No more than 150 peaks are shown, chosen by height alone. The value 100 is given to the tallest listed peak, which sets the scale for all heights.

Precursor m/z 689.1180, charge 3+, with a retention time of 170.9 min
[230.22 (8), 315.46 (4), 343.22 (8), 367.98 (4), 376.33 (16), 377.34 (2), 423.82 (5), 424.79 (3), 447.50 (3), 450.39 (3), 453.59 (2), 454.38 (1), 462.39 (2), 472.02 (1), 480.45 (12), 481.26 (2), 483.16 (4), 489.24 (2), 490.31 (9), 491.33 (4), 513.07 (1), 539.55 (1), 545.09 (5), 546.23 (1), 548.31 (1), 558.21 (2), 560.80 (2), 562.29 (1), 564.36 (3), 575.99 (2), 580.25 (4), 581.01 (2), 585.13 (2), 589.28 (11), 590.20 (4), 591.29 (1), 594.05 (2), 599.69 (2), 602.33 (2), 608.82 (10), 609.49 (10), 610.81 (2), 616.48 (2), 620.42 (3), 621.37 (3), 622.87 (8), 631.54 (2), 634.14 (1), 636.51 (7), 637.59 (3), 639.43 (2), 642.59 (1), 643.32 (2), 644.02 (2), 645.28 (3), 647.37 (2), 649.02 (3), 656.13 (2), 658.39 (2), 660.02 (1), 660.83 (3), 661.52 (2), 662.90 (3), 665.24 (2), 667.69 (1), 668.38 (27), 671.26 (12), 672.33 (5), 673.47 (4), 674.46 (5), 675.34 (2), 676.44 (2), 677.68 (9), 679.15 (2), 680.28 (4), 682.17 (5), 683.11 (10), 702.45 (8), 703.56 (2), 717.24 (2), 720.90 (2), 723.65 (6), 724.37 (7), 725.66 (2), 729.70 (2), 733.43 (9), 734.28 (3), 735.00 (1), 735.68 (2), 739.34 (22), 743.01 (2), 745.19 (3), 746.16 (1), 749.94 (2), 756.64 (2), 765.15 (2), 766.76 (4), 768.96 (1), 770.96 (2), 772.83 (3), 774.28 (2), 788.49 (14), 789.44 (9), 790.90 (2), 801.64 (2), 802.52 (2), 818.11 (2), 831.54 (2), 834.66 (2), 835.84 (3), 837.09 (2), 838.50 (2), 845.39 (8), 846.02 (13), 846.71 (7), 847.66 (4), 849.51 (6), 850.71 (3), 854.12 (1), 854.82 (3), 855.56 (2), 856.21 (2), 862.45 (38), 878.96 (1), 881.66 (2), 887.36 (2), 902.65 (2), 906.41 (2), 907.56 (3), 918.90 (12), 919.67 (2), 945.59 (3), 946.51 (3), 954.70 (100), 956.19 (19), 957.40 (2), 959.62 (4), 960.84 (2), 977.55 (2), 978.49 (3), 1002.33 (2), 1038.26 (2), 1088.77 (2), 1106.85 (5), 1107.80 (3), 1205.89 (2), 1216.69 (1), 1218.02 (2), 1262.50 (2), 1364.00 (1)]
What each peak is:
- y(1) +K[TMT6plex], 376.33
- y(2) +K[TMT6plex], 733.43
- y(3) +L, 846.71
- y(7)++, 608.82
- y(9)++ +LF, 739.34
- y(10)++ +V, 788.49
- y(11)++ +F, 862.45
- b(1) +[TMT6plex]-L, 343.22
- b(2) +F, 490.31
- b(3) +V, 589.28
- b(4) +L, 702.45
- b(5) +F, 849.51
- b(11)++, 846.02
- y(4)++ or b(7)-H2O++, 480.45
- y(1) M+1, 377.34
- b(3) M+1, 590.20
- b(4) M+1, 703.56
- y(2) M+1, 734.28
- y(3) M+1, 847.66
Ranking:
1) [TMT6plex]-LFVLFGAEILK[TMT6plex]K[TMT6plex] - 0.99
Theoretical neutral mass: 2064.3320 Da; Error: +0.1 ppm; Share of listed intensity explained: 28%; Backbone bonds with an ion: 8 of 11; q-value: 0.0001; Protein: Transaldolase (TALDO1, P37837); Protein positions: 87-98; Organism: Homo sapiens

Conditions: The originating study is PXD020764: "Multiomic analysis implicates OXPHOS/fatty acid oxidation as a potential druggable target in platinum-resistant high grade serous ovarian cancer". Sample source (organism): Homo sapiens. The sample: material: cells; health: high grade serous ovarian cancer; extract: acetyl-lysine peptide enrichment (acetylome); multiplexed conditions: cell line pairs (platinum-sensitive and resistant), carboplatin 8 h, 24 h or vehicle, plus bridge channel. Enzyme used for proteolysis: trypsin. MS2 spectra: CID, acquired on Orbitrap Fusion. Expect fragment mass errors of up to 0.5 m/z.